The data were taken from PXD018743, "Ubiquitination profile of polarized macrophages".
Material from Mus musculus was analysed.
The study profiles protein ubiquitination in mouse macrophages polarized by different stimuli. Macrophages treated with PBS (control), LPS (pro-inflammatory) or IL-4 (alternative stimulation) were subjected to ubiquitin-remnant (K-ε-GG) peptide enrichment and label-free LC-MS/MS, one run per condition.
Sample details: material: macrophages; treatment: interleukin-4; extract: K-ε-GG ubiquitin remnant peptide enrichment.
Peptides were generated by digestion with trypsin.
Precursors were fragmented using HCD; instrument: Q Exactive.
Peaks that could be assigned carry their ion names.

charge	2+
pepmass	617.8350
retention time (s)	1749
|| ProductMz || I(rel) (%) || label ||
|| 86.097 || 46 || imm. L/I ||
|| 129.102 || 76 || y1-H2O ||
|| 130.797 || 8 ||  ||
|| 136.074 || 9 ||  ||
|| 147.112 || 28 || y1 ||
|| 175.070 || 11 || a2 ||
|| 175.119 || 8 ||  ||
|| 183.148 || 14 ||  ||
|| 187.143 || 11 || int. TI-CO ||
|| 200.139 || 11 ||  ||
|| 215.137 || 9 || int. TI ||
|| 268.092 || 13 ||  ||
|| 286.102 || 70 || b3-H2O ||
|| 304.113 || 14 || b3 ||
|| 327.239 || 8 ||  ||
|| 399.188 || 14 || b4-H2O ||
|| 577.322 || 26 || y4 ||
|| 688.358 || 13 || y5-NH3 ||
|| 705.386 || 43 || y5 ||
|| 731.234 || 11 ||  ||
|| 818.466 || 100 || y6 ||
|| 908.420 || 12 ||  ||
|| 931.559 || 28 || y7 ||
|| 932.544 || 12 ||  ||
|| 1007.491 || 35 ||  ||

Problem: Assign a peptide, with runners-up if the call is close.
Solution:
* DSTILQK(+114.04)STK [very high, 99%]

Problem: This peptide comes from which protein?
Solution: Probable helicase senataxin (Setx, A2AKX3), residues 1204 to 1213.